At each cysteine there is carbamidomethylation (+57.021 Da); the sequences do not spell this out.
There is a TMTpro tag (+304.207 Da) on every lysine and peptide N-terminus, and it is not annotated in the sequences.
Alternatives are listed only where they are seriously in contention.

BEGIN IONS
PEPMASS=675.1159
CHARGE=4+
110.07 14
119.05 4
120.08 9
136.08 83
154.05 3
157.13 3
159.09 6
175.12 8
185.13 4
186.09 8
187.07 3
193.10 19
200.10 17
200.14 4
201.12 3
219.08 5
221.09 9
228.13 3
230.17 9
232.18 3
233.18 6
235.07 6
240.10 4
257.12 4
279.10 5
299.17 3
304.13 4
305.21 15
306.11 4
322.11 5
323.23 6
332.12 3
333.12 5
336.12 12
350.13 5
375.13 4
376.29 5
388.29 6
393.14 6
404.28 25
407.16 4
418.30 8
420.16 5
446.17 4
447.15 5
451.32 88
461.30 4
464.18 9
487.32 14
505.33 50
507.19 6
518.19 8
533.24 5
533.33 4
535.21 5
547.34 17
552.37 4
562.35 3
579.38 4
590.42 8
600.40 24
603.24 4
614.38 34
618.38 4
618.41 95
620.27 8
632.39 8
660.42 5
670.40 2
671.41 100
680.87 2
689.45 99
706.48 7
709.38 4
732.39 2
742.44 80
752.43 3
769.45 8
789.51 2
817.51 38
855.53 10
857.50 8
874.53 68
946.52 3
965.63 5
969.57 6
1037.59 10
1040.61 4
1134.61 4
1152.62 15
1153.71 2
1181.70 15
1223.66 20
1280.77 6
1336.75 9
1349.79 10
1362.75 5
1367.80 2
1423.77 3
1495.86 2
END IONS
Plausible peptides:
1. VTIAQGYDALSSM(+15.99)ANIAGYK: confident
Mods: oxidation on M13
Matched intensity: 80%
Measured neutral mass: 2696.434 Da
Matched peaks: 451.32 (y1), 614.38 (y2), 671.41 (y3), 742.44 (y4), 855.53 (y5), 969.57 (y6), 1040.61 (y7), 404.28 (b1), 505.33 (b2), 618.41 (b3), 689.45 (b4), 817.51 (b5), 874.53 (b6), 1037.59 (b7), 1152.62 (b8), 1223.66 (b9), 1336.75 (b10), 1423.77 (b11), 487.32 (b2-H2O), 600.40 (b3-H2O), 857.50 (b6-NH3), 1134.61 (b8-H2O), 376.29 (a1), 590.42 (a3), 789.51 (a5), 157.13 (internal-IA-CO), 185.13 (internal-IA), 186.09 (internal-QG), 187.07 (internal-DA), 193.10 (internal-GY-CO), 200.10 (internal-AQ), 200.14 (internal-NI-CO), 201.12 (internal-LS), 219.08 (internal-M(+15.99)A), 221.09 (internal-GY), 228.13 (internal-NI), 235.07 (internal-SM(+15.99)), 257.12 (internal-AQG), 279.10 (internal-YD), 299.17 (internal-ANI), 306.11 (internal-SM(+15.99)A), 322.11 (internal-SSM(+15.99)), 333.12 (internal-M(+15.99)AN), 336.12 (internal-GYD), 350.13 (internal-YDA), 393.14 (internal-SSM(+15.99)A), 407.16 (internal-GYDA), 420.16 (internal-SM(+15.99)AN), 464.18 (internal-QGYD), 136.08 (Y immonium), 305.21 (tag ion)

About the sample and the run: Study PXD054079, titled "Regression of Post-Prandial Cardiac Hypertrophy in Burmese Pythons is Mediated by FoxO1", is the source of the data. The biological material was derived from Python bivittatus. Recorded for this sample: material: heart ventricle tissue; mixed: pooled feeding timepoints (TMT multiplex). The digestion used trypsin. Data were collected on Q Exactive HF-X. Note that fragments of known charge are reported as if singly charged.